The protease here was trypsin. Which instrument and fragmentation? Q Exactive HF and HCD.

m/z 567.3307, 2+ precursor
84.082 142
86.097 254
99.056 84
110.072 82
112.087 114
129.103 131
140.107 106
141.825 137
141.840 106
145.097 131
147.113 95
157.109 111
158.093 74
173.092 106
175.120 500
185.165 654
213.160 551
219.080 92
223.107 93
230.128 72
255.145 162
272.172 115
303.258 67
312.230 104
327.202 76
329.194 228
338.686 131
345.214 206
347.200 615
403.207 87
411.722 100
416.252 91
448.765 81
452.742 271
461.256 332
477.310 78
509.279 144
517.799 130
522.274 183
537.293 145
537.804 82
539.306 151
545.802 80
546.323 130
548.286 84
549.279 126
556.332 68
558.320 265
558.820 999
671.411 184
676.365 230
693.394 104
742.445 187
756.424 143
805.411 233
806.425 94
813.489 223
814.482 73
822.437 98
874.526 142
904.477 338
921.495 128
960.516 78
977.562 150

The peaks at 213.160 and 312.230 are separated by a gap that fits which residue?
The spacing of 99.070 matches valine (V), whose residue mass is 99.068.

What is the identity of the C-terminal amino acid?
R, that is, arginine.

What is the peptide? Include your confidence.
{"VIVEHARGPR": "very strong, 99%"}

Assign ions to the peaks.
imm. L/I 86.097, imm. H 110.072, imm. R-NH3 112.087, y1-H2O 157.109, y1-NH3 158.093, y1 175.120, a2 185.165, b2 213.160, y2-NH3 255.145, y2 272.172, b3 312.230, y3 329.194, y6-NH3²⁺ 338.686, y6²⁺ 347.200, y7-NH3²⁺ 403.207, y7²⁺ 411.722, y8-NH3²⁺ 452.742, y8²⁺ 461.256, y9²⁺ 517.799, y5-NH3 539.306, y5 556.332, parent-NH3²⁺ 558.820, y6-NH3 676.365, y6 693.394, y7-NH3 805.411, y7 822.437, y8-NH3 904.477